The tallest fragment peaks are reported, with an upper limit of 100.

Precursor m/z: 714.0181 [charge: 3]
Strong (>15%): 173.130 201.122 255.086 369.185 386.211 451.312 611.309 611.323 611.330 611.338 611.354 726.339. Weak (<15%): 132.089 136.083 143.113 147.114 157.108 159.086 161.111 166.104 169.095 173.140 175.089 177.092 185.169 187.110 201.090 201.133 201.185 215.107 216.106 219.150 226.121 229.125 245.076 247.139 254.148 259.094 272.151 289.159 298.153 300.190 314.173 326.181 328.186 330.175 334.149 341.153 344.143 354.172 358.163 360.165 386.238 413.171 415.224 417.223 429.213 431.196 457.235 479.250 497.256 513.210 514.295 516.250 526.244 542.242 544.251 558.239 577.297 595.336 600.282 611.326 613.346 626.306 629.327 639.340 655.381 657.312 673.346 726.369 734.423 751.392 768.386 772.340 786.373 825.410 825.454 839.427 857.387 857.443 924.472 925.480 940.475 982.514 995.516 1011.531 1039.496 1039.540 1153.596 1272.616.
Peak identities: 289.16 is y3 +GGR; 386.21 is y4 +P; 611.33 is y6 +PQ; 726.34 is y7 +D; 825.41 is y8 +V; 924.47 is y9 +V; 1039.50 is y10 +D; 201.12 is b2 +SI; 300.19 is b3 +V; 415.22 is b4 +D; 544.25 is b5 +E; 786.37 is b7 +LE; 157.11 is y1-H2O; 369.19 is y4-NH3; 497.26 is y5-NH3; 526.24 is b5-H2O; 639.34 is b6-H2O; 768.39 is b7-H2O; 839.43 is b8-H2O; 173.13 is a2; 328.19 is internal IVD; 344.14 is internal VDE
Hits:
1) SIVDELEAMLDVVDPQPGGR: very strong, 99%
Mods: none
Molecular formula: C91H150N24O33S
Measured neutral mass: 2139.032 Da
Residues whose order the peaks leave open: S1-I2, L6-E7, A8-L10, P15-Q16, G18-R20

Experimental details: Species: Arachis hypogaea. The sample: run type: fraction series; material: shell; extract: high-pH reversed-phase peptide fraction; itraq channels: mixed treatment conditions. Digest: trypsin. Acquisition instrument: TripleTOF 5600.